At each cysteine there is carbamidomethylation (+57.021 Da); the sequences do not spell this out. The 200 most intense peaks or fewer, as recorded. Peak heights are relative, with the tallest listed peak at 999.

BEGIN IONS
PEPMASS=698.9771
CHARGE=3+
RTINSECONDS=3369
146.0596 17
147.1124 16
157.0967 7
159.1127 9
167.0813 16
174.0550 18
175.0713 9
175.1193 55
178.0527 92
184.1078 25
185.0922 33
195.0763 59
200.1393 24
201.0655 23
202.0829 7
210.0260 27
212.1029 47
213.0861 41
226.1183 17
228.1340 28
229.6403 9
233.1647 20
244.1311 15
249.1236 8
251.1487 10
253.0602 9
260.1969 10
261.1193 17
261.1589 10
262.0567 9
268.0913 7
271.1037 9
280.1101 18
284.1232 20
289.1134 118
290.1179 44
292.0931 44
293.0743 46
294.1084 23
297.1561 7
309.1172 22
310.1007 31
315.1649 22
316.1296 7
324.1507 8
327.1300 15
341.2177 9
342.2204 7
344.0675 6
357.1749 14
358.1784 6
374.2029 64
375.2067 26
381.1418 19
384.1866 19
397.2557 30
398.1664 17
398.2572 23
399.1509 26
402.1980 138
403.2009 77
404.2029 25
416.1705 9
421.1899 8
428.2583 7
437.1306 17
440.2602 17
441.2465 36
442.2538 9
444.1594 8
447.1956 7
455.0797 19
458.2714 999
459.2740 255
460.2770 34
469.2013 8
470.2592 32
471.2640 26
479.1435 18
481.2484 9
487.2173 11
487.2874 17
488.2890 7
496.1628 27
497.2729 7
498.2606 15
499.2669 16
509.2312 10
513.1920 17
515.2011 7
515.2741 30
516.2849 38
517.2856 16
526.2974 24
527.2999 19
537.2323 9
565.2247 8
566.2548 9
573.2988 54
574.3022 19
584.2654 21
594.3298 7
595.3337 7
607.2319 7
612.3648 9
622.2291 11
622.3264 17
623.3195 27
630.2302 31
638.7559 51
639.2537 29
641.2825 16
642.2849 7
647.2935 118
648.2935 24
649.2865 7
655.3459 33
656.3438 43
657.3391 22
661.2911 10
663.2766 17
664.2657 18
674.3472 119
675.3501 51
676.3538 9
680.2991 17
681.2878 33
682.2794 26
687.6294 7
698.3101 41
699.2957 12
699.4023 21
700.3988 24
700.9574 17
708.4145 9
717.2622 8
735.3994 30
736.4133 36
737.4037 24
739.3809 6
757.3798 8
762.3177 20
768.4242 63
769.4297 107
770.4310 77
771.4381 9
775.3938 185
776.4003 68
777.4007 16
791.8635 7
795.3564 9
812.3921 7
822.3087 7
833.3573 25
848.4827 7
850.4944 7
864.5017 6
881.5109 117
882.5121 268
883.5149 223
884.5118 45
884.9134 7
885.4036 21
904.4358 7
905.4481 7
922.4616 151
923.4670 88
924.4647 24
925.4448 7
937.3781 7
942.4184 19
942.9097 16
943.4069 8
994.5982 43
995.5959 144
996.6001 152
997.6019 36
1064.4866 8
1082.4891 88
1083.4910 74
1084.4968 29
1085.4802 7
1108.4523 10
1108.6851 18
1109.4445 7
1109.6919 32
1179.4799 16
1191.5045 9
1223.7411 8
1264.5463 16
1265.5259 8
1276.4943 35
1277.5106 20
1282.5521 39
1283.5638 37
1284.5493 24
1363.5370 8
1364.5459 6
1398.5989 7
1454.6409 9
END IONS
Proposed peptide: NPDADKGPW(diox)CFTTDPSVR
Probability correct: 90%
Mods: dioxidation on W9; Calculated monoisotopic mass: 2093.9113 Da; Error: -0.9 ppm; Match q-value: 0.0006; Source protein: Plasminogen (PLG, P00747); Protein positions: 428-445; Precursor neutral mass: 2093.909 Da
Peak identities: {"157.0967": "PS-CO internal", "167.0813": "PS-H2O internal", "175.1193": "y(1)", "184.1078": "a(2)", "185.0922": "PS internal", "195.0763": "b(2)-NH3", "212.1029": "b(2)", "213.0861": "PD internal", "229.6403": "y(4)²⁺", "244.1311": "DK internal", "249.1236": "FT internal", "284.1232": "PDA internal", "309.1172": "b(3)-H2O", "310.1007": "b(3)-NH3", "315.1649": "ADK internal", "316.1296": "PW(diox) internal", "327.1300": "b(3)", "381.1418": "b(4)-NH3", "398.1664": "b(4)", "399.1509": "PDAD internal", "440.2602": "y(4)-H2O", "441.2465": "y(4)-NH3", "442.2538": "y(4)-NH3 iso1", "458.2714": "y(4)", "459.2740": "y(4) iso1", "460.2770": "y(4) iso2", "496.1628": "b(5)-NH3", "513.1920": "b(5)", "573.2988": "y(5)", "574.3022": "y(5) iso1", "584.2654": "PDADKG internal", "641.2825": "b(6)", "642.2849": "b(6) iso1", "674.3472": "y(6)", "675.3501": "y(6) iso1", "676.3538": "y(6) iso2", "680.2991": "b(7)-H2O", "681.2878": "b(7)-NH3", "757.3798": "y(7)-H2O", "775.3938": "y(7)", "776.4003": "y(7) iso1", "777.4007": "y(7) iso2", "791.8635": "y(13)²⁺", "795.3564": "b(8)", "922.4616": "y(8)", "923.4670": "y(8) iso1", "924.4647": "y(8) iso2", "942.4184": "y(16)²⁺", "1064.4866": "y(9)-H2O", "1082.4891": "y(9)", "1083.4910": "y(9) iso1", "1084.4968": "y(9) iso2", "1282.5521": "y(10)-H2O", "1283.5638": "y(10)-H2O iso1", "1454.6409": "y(12)"}

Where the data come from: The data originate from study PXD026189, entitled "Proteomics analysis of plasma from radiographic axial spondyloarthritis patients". Sampled organism(s): Homo sapiens. Plasma proteomics of biologic-naive axial spondyloarthritis patients before and during treatment with the TNF inhibitor adalimumab, sampled at baseline, day 3-5, week 2 and week 14. Patients were classified as responders or non-responders by ASAS20 at week 14 to find markers of treatment effect and response. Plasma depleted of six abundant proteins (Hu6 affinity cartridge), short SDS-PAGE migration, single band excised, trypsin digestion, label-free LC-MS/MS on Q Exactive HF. Sample conditions: material: depleted plasma; treatment: adalimumab; clinical group: axial spondyloarthritis, non-responder. The sample was digested using trypsin. The mass spectrometer was Q Exactive HF.